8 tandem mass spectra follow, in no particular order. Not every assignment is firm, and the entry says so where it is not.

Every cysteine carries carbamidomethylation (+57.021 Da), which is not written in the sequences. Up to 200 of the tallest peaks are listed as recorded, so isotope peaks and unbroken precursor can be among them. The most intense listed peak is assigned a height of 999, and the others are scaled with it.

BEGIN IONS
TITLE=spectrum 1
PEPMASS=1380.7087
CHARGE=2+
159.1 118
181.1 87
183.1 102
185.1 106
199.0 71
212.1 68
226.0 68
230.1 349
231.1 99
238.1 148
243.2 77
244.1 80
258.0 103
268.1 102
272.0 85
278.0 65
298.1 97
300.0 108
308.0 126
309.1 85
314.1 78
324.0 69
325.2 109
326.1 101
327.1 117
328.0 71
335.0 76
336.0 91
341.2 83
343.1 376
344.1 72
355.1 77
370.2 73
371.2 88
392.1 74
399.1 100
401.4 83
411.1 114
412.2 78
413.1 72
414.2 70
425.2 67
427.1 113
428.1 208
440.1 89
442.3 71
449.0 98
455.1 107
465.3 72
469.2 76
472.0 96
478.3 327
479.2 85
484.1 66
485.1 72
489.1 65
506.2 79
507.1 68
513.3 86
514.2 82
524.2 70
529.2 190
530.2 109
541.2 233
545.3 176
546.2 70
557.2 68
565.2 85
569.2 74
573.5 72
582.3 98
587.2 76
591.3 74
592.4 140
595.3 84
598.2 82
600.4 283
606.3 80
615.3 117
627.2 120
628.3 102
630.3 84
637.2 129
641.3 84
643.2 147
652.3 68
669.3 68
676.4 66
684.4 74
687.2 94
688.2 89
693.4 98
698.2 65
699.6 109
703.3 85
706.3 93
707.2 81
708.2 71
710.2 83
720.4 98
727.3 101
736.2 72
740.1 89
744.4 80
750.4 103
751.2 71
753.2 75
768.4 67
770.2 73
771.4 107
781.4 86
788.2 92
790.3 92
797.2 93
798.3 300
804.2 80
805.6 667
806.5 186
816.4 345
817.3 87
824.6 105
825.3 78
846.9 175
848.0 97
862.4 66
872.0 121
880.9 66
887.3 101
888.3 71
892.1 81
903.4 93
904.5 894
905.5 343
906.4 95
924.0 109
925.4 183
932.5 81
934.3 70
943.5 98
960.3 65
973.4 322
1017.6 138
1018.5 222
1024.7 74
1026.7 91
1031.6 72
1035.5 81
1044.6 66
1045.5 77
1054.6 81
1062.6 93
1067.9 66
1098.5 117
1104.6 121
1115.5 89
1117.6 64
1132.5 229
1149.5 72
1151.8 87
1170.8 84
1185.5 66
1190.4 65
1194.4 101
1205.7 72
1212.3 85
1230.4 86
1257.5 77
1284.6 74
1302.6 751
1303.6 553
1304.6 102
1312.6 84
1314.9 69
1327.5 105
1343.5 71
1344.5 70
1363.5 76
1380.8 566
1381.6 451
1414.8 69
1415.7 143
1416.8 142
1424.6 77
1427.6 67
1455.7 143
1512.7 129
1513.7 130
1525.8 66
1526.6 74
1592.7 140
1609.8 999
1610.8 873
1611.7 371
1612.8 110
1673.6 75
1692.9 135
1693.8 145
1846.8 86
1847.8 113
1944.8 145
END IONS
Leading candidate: TQLWASEPGT[Phospho]PPLPTSLPSQNPILK[Label:13C(6)15N(2)]
Match confidence: secure
Elemental formula: C116[13C]6H195N28[15N]2O40P
Ion assignments: 268.1 y2, 478.3 y4, 592.4 y5, 720.4 y6, 904.5 y8, 1017.6 y9, 1104.6 y10, 1205.7 y11, 1302.6 y12, 1415.7 y13, 1609.8 y15, 805.6 y15^2, 1847.8 y17, 973.4 y18^2, 230.1 b2, 343.1 b3, 529.2 b4, 600.4 b5, 687.2 b6, 816.4 b7, 1284.6 y12-H2O, 1692.9 y16-H3PO4, 212.1 b2-H2O, 325.2 b3-H2O, 582.3 b5-H2O, 669.3 b6-H2O, 798.3 b7-H2O, 1327.5 b12-H2O, 159.1 imm. W, 479.2 y4 isotope, 817.3 b7 isotope, 905.5 y8 isotope, 1303.6 y12 isotope, 1416.8 y13 isotope, 1610.8 y15 isotope, 1693.8 y16-H3PO4 isotope

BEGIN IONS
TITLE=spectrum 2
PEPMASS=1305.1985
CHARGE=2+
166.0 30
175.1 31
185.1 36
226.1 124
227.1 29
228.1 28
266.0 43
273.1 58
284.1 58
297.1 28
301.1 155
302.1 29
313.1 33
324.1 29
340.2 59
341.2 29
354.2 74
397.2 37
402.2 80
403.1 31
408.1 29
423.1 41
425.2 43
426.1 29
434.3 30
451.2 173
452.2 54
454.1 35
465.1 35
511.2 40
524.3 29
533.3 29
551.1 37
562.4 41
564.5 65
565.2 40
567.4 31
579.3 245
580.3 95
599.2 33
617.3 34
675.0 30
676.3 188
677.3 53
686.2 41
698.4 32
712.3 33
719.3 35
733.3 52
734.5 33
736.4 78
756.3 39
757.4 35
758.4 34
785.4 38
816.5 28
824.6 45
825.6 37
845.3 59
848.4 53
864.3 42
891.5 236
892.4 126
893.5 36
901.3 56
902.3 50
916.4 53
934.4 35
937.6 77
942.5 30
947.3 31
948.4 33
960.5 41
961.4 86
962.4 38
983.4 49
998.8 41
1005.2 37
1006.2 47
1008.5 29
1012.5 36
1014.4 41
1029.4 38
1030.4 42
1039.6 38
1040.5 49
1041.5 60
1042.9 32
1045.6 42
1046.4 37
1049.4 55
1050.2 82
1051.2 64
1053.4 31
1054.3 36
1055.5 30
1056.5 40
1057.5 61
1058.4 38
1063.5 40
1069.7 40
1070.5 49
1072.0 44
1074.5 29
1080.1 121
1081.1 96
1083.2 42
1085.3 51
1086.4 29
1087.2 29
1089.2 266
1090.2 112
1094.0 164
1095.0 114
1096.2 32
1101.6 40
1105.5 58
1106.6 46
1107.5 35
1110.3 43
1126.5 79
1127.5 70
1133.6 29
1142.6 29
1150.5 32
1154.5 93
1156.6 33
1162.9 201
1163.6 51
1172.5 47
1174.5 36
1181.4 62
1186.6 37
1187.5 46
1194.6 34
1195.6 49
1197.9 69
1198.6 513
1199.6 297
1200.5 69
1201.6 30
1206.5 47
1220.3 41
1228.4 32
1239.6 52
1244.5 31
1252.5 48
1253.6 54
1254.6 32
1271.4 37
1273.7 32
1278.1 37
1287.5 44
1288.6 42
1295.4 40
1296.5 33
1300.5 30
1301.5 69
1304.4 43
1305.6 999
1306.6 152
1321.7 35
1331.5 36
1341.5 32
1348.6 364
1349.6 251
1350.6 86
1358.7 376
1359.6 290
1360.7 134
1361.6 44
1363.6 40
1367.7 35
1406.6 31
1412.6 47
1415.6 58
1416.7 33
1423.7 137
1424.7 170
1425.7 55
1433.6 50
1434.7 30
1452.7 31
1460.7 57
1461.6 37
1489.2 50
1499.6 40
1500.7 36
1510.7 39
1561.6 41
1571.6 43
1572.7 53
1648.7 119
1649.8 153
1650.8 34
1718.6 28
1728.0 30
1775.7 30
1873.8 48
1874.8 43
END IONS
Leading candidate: unassigned

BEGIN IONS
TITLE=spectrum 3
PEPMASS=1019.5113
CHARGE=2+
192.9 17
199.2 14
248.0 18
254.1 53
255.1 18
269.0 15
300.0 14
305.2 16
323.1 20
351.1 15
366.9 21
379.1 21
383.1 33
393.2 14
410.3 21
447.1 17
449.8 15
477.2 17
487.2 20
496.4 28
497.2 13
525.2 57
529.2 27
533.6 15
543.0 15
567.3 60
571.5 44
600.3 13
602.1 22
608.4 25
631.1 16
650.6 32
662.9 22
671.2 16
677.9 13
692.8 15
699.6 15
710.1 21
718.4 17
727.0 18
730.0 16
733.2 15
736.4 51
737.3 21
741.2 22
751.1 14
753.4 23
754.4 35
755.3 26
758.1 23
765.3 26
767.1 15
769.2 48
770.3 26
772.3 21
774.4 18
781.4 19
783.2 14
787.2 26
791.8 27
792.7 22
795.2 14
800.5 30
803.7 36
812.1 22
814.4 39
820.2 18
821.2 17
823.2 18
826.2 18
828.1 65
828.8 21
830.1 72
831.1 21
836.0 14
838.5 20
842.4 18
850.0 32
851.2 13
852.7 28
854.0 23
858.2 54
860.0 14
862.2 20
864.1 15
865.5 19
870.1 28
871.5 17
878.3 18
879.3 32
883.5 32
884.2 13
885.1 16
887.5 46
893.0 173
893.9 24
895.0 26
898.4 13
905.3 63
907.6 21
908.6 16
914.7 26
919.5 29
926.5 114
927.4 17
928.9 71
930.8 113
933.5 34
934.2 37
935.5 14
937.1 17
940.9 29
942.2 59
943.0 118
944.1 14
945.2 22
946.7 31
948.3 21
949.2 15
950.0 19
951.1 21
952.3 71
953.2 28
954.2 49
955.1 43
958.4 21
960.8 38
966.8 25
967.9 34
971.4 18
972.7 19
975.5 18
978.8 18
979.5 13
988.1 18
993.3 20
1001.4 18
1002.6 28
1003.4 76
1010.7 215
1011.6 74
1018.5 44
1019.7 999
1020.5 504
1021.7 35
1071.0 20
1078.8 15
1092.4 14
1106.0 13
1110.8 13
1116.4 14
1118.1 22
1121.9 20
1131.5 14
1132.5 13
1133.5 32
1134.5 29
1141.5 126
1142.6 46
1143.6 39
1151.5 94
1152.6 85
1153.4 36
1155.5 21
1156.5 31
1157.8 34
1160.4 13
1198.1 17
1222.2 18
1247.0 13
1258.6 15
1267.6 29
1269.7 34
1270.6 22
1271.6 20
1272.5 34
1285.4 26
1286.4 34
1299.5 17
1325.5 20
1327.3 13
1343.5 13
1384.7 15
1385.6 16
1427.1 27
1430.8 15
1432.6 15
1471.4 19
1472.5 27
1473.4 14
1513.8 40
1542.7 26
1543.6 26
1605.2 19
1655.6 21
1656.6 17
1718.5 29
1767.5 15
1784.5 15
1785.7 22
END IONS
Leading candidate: GEK[Label:13C(6)15N(2)]SDEDK[Label:13C(6)15N(2)]DK[Label:13C(6)15N(2)]EGEALEVK[Label:13C(6)15N(2)]
Match confidence: secure
Elemental formula: C58[13C]24H136N14[15N]8O36
Ion assignments: 254.1 y2, 383.1 y3, 567.3 y5, 753.4 y7, 1133.5 y10, 1269.7 y11, 1384.7 y12, 692.8 y12^2, 1513.8 y13, 926.5 y16^2, 323.1 b3, 410.3 b4, 525.2 b5, 769.2 b7, 905.3 b8, 1156.5 b10, 1542.7 b14, 893.0 b16^2, 305.2 b3-H2O, 393.2 b4-NH3, 1003.4 b9-NH3, 1325.5 b12-NH3, 1010.7 p-H2O^2, 770.3 b7 isotope, 1134.5 y10 isotope, 1270.6 y11 isotope, 1385.6 y12 isotope, 1543.6 b14 isotope

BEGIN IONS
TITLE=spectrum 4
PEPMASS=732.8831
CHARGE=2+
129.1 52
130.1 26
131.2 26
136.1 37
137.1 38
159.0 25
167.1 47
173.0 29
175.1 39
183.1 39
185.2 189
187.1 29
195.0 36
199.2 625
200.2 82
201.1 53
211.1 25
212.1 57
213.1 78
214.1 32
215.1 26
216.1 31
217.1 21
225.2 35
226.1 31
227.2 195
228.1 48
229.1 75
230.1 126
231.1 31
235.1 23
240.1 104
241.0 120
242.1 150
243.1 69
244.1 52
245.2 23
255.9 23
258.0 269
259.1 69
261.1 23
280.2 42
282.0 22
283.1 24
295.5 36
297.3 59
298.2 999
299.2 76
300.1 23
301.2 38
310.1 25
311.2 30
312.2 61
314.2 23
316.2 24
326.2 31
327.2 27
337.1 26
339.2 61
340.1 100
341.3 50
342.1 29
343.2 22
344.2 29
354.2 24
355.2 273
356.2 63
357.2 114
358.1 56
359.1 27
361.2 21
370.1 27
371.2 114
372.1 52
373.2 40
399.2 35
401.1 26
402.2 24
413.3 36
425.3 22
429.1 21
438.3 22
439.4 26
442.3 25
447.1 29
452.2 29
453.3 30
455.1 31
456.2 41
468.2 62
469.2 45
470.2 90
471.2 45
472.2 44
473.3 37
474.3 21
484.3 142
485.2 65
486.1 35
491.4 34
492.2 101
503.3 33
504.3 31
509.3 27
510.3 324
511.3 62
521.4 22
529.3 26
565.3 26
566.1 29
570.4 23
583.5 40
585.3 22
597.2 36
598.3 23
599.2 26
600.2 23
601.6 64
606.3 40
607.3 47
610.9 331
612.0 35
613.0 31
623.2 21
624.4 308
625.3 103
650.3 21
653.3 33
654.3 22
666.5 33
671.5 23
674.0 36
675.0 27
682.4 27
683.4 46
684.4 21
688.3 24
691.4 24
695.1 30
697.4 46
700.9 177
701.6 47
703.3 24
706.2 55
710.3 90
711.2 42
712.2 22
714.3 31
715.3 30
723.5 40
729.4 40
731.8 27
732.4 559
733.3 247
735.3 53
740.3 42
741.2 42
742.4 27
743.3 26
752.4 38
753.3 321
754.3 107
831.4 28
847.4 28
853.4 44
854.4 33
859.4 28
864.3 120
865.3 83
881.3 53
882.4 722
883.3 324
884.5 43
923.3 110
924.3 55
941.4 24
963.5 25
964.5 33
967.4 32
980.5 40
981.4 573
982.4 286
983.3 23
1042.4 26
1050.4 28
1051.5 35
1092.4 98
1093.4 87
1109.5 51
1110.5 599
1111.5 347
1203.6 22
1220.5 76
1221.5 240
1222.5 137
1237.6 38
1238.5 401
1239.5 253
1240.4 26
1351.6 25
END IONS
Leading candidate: IIQEVEENPDLR[Label:13C(6)15N(4)]
Match confidence: secure
Elemental formula: C56[13C]6H103N13[15N]4O23
Ion assignments: 185.2 y1, 298.2 y2, 413.3 y3, 510.3 y4, 624.4 y5, 753.3 y6, 882.4 y7, 981.4 y8, 1110.5 y9, 1238.5 y10, 227.2 b2, 355.2 b3, 484.3 b4, 167.1 y1-H2O, 492.2 y4-H2O, 606.3 y5-H2O, 864.3 y7-H2O, 963.5 y8-H2O, 1092.4 y9-H2O, 1220.5 y10-H2O, 1221.5 y10-NH3, 610.9 y10-H2O^2, 565.3 b5-H2O, 199.2 a2, 456.2 a4, 356.2 b3 isotope, 511.3 y4 isotope, 625.3 y5 isotope, 754.3 y6 isotope, 865.3 y7-H2O isotope, 883.3 y7 isotope, 982.4 y8 isotope, 1111.5 y9 isotope, 1222.5 y10-NH3 isotope, 1239.5 y10 isotope

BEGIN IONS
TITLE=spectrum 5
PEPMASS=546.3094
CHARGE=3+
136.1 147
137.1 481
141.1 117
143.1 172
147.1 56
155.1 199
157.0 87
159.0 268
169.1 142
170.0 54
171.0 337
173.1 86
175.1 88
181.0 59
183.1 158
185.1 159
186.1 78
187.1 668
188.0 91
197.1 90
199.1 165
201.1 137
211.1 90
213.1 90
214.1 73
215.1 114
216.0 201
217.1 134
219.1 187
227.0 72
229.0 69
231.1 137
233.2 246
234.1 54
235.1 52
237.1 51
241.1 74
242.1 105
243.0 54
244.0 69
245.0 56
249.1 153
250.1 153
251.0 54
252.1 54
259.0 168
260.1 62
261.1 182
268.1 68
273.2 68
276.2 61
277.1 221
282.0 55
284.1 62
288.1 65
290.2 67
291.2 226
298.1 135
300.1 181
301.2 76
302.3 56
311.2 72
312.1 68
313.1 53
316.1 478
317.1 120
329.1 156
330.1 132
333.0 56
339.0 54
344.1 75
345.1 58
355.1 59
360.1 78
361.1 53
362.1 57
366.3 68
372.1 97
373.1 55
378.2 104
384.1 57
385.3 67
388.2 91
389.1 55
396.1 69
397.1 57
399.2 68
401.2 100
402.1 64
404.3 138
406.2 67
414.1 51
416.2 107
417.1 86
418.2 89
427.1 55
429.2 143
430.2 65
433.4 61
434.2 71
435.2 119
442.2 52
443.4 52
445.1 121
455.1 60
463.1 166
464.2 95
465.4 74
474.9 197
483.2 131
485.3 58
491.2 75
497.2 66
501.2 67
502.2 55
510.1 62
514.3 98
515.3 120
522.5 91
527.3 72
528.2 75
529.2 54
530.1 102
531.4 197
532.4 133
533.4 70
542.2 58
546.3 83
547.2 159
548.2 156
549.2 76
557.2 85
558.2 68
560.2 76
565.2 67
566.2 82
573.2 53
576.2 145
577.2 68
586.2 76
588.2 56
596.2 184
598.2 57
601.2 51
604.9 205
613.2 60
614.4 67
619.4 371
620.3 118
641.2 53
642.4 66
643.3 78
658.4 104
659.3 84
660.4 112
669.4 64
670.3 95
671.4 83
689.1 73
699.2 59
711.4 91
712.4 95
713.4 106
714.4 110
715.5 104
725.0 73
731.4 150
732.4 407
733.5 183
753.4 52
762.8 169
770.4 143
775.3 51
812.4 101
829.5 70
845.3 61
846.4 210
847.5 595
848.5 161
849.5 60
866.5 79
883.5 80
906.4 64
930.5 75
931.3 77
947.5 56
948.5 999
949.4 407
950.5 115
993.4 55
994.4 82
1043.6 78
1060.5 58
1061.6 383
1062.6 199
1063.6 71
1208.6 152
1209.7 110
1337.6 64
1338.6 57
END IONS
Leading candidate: IGEEFLTDLSQLK[Label:13C(6)15N(2)]K[Label:13C(6)15N(2)]
Match confidence: secure
Elemental formula: C61[13C]12H121N13[15N]4O24
Ion assignments: 155.1 y1, 291.2 y2, 404.3 y3, 532.4 y4, 619.4 y5, 732.4 y6, 847.5 y7, 948.5 y8, 474.9 y8^2, 1061.6 y9, 531.4 y9^2, 604.9 y10^2, 171.0 b2, 300.1 b3, 429.2 b4, 576.2 b5, 137.1 y1-H2O, 514.3 y4-H2O, 515.3 y4-NH3, 143.1 a2, 401.2 a4, 577.2 b5 isotope, 620.3 y5 isotope, 733.5 y6 isotope, 848.5 y7 isotope, 949.4 y8 isotope, 1062.6 y9 isotope

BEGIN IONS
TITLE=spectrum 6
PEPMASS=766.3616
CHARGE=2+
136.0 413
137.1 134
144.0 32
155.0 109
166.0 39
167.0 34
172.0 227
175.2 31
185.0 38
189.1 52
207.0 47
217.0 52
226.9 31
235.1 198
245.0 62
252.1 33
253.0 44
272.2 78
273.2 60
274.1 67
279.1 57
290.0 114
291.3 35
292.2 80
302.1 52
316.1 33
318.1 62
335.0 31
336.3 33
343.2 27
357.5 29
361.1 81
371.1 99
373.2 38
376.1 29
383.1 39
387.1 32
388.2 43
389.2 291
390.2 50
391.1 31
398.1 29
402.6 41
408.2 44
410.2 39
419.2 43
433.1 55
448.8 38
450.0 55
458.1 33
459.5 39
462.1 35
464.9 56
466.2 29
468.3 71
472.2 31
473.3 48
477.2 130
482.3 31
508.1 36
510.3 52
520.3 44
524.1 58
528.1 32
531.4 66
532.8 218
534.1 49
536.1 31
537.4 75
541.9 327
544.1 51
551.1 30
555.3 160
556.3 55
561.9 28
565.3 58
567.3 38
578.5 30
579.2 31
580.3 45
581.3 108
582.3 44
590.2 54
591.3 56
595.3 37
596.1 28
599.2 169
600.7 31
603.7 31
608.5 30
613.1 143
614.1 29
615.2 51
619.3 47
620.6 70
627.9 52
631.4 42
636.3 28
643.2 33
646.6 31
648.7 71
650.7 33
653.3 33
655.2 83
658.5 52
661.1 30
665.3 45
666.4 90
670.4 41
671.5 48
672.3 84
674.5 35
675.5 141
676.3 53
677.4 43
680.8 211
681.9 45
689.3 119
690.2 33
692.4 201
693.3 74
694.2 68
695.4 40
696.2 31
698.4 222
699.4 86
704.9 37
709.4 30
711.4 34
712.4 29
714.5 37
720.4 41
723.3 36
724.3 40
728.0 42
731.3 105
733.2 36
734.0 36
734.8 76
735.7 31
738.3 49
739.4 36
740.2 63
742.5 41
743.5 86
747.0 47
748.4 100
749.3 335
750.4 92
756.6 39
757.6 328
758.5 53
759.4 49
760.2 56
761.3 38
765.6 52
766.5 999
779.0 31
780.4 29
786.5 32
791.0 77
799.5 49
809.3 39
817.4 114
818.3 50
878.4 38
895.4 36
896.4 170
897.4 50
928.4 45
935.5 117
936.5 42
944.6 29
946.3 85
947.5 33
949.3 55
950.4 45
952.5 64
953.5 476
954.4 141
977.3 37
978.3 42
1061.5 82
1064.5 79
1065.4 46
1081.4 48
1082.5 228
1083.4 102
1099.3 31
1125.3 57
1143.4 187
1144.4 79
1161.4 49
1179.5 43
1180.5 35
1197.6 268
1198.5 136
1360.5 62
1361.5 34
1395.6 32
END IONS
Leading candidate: GNYDEGFGHR[Label:13C(6)15N(4)]PHK[Label:13C(6)15N(2)]
Match confidence: secure
Elemental formula: C54[13C]12H92N16[15N]6O20
Ion assignments: 292.2 y2, 389.2 y3, 555.3 y4, 692.4 y5, 749.3 y6, 896.4 y7, 953.5 y8, 1082.5 y9, 541.9 y9^2, 1197.6 y10, 599.2 y10^2, 680.8 y11^2, 172.0 b2, 335.0 b3, 450.0 b4, 579.2 b5, 636.3 b6, 977.3 b9, 1143.4 b10, 274.1 y2-H2O, 1064.5 y9-H2O, 1179.5 y10-H2O, 318.1 b3-NH3, 433.1 b4-NH3, 144.0 a2, 551.1 a5, 155.0 y1 or b2-NH3, 757.6 p-H2O^2, 136.0 imm. Y, 390.2 y3 isotope, 556.3 y4 isotope, 693.3 y5 isotope, 750.4 y6 isotope, 897.4 y7 isotope, 954.4 y8 isotope, 1083.4 y9 isotope, 1144.4 b10 isotope, 1198.5 y10 isotope

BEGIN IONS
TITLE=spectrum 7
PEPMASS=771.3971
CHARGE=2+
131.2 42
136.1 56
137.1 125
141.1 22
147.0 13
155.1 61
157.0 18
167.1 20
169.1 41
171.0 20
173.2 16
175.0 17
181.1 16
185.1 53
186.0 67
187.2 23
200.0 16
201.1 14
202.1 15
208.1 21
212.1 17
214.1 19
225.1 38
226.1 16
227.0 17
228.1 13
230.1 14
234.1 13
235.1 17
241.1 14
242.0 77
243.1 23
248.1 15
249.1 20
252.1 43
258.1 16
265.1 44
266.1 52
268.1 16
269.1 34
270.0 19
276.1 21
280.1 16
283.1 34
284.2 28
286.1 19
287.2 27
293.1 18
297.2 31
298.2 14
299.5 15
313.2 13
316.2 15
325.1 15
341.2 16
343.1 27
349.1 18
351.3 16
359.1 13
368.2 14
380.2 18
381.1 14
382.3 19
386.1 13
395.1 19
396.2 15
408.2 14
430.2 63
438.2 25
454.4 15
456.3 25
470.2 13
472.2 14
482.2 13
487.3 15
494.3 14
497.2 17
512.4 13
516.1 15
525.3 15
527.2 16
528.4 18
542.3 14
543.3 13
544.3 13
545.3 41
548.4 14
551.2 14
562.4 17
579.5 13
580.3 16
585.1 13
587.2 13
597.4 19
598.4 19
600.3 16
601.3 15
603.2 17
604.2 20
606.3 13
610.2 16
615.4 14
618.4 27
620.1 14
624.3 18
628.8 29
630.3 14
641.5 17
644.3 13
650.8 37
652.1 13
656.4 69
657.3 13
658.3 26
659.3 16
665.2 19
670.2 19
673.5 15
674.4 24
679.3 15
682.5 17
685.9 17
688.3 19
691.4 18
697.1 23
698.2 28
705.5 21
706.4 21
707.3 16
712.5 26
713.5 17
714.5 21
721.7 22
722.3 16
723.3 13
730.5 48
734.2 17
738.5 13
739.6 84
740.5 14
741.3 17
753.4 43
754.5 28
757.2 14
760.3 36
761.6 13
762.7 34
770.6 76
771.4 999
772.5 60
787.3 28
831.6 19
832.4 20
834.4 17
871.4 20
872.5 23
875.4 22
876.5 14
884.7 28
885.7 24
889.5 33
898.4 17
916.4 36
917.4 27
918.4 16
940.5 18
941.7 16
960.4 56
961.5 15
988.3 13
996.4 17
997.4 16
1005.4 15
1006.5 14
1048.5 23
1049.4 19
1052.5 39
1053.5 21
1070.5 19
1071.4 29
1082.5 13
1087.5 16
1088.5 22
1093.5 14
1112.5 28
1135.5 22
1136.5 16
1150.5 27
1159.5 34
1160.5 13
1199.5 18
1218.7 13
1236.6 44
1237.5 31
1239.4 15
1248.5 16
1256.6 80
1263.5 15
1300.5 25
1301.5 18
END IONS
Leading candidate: LQTM[Oxidation]K[Label:13C(6)15N(2)]EELDFQK[Label:13C(6)15N(2)]
Match confidence: secure
Elemental formula: C54[13C]12H108N12[15N]4O23S
Ion assignments: 155.1 y1, 283.1 y2, 430.2 y3, 545.3 y4, 658.3 y5, 787.3 y6, 916.4 y7, 1052.5 y8, 1199.5 y9, 1300.5 y10, 242.0 b2, 343.1 b3, 1112.5 b9, 137.1 y1-H2O, 265.1 y2-H2O, 266.1 y2-NH3, 225.1 b2-NH3, 472.2 b4-H2O, 214.1 a2, 917.4 y7 isotope, 1053.5 y8 isotope, 1301.5 y10 isotope

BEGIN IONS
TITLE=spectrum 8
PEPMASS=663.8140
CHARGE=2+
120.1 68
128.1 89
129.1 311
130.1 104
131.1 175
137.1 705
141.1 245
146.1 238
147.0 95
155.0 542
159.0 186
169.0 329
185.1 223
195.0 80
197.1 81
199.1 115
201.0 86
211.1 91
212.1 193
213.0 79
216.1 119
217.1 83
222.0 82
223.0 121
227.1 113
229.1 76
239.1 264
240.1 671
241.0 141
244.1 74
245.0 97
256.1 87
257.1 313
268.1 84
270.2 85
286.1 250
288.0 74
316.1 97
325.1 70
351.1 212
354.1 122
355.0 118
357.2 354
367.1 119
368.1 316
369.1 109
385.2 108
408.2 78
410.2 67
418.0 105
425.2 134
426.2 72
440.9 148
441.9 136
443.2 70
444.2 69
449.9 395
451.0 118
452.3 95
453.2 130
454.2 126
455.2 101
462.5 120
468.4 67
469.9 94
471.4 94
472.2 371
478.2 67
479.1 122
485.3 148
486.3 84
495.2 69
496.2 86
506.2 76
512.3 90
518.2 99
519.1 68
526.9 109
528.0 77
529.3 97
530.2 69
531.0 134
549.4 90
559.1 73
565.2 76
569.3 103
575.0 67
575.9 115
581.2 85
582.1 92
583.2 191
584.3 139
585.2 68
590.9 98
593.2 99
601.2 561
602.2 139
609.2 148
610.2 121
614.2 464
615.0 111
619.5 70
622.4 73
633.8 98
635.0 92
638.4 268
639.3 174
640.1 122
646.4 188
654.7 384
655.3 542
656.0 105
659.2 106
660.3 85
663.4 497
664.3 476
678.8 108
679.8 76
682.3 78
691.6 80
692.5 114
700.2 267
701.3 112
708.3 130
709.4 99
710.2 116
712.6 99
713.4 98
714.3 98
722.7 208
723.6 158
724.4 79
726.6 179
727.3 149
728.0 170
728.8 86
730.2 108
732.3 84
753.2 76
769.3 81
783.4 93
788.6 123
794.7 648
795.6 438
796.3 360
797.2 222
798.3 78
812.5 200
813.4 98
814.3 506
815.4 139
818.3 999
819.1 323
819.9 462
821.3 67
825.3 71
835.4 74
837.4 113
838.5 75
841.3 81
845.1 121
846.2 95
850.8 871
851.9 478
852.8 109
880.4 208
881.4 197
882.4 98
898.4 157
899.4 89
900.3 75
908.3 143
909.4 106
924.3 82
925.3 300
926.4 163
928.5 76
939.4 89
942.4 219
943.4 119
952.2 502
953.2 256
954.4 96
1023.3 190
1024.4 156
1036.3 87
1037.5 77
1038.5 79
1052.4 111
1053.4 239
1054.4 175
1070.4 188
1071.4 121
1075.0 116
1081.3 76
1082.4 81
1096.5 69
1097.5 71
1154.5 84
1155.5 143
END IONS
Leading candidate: QQQQNVEDAMK[Label:13C(6)15N(2)]
Match confidence: secure
Elemental formula: C46[13C]6H87N15[15N]2O21S
Ion assignments: 155.0 y1, 286.1 y2, 472.2 y4, 601.2 y5, 700.2 y6, 814.3 y7, 942.4 y8, 1070.4 y9, 257.1 b2, 385.2 b3, 137.1 y1-H2O, 268.1 y2-H2O, 682.3 y6-H2O, 239.1 b2-H2O, 240.1 b2-NH3, 367.1 b3-H2O, 368.1 b3-NH3, 495.2 b4-H2O, 496.2 b4-NH3, 609.2 b5-H2O, 708.3 b6-H2O, 837.4 b7-H2O, 1154.5 b10-H2O, 1155.5 b10-NH3, 229.1 a2, 357.2 y3 or a3, 654.7 p-H2O^2, 369.1 b3-NH3 isotope, 602.2 y5 isotope, 701.3 y6 isotope, 815.4 y7 isotope, 838.5 b7-H2O isotope, 943.4 y8 isotope, 1071.4 y9 isotope

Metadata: The material is from Homo sapiens. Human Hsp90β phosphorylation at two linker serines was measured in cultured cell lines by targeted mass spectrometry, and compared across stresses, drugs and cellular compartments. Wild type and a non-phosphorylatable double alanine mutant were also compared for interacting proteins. The mass spectrometer used for acquisition was Orbitrap Fusion. Low-resolution MS/MS; allow 0.5 m/z on fragment masses.